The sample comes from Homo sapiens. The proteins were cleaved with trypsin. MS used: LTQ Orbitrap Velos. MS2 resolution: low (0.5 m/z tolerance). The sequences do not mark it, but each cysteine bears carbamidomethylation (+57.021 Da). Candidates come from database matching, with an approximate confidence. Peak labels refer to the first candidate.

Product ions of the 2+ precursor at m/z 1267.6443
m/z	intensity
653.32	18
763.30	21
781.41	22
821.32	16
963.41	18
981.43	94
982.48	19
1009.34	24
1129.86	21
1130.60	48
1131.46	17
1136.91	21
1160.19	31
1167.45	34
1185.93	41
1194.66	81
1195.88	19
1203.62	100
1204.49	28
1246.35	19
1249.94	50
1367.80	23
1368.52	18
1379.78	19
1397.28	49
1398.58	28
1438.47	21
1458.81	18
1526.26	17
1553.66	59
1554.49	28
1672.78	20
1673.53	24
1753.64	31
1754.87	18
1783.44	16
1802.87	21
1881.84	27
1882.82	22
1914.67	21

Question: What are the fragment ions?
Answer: 653.32 = y(5) | 763.30 = y(6)-H2O or y(13)^2+ | 781.41 = y(6) | 963.41 = y(8)-H2O | 981.43 = y(8) | 982.48 = y(8) M+1 | 1009.34 = b(9) | 1129.86 = b(20)^2+ | 1160.19 = y(20)^2+ | 1167.45 = y(10) | 1194.66 = b(21)^2+ | 1367.80 = b(12) | 1397.28 = y(12) | 1438.47 = b(13) | 1553.66 = b(14) | 1554.49 = b(14) M+1 | 1672.78 = y(14) | 1753.64 = b(16) | 1881.84 = b(17) | 1882.82 = b(17) M+1 | 1914.67 = y(16)

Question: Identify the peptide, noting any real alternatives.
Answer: SKGIAYIEFKTEADAEKTFEEK (0.99)